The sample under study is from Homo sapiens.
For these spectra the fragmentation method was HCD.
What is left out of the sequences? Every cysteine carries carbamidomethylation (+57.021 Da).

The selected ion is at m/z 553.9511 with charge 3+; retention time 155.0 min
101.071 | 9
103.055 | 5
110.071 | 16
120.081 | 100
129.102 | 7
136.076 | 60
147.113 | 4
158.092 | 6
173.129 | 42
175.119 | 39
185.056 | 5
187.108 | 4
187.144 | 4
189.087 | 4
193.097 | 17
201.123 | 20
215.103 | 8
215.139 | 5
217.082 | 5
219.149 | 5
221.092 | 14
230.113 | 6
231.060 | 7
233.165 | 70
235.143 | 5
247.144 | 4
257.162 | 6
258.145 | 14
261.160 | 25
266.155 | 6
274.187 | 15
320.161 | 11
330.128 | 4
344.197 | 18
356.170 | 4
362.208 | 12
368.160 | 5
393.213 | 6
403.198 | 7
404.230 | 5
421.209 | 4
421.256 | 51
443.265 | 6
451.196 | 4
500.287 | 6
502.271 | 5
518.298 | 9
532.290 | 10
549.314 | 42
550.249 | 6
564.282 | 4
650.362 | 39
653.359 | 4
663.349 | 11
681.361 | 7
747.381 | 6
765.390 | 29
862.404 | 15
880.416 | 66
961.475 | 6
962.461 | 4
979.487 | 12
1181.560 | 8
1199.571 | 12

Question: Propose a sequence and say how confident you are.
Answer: FITVGYVDDTQFVR - 0.99

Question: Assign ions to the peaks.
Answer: imm(F) at 120.08, a2 at 233.17, y7 at 880.42, imm(Y) at 136.08, y3 at 421.26, internal-TV-CO at 173.13, y4 at 549.31, y5 at 650.36, y1 at 175.12, y6 at 765.39, b2 at 261.16, internal-TV at 201.12, b3-H2O at 344.20, internal-GY-CO at 193.10, y7-H2O at 862.40, y2 at 274.19, internal-GY at 221.09, internal-TVG at 258.15, b3 at 362.21, y8 at 979.49, y10 at 1199.57, b6-H2O at 663.35, internal-VGY at 320.16, y4-NH3 at 532.29, imm(Q) at 101.07, b5 at 518.30, internal-VD at 215.10, y10-H2O at 1181.56, internal-DD at 231.06, b6 at 681.36, y8-H2O at 961.48, b4-H2O at 443.27, y6-H2O at 747.38, b5-H2O at 500.29, internal-TQ at 230.11, y1-NH3 at 158.09, y2-NH3 at 257.16, internal-DT at 217.08, internal-FV-CO at 219.15, internal-IT at 215.14, y3-NH3 at 404.23, internal-FV at 247.14, y8-NH3 at 962.46, internal-TVGY at 421.21, internal-DT-CO at 189.09, internal-VDD at 330.13, internal-VD-CO at 187.11, internal-IT-CO at 187.14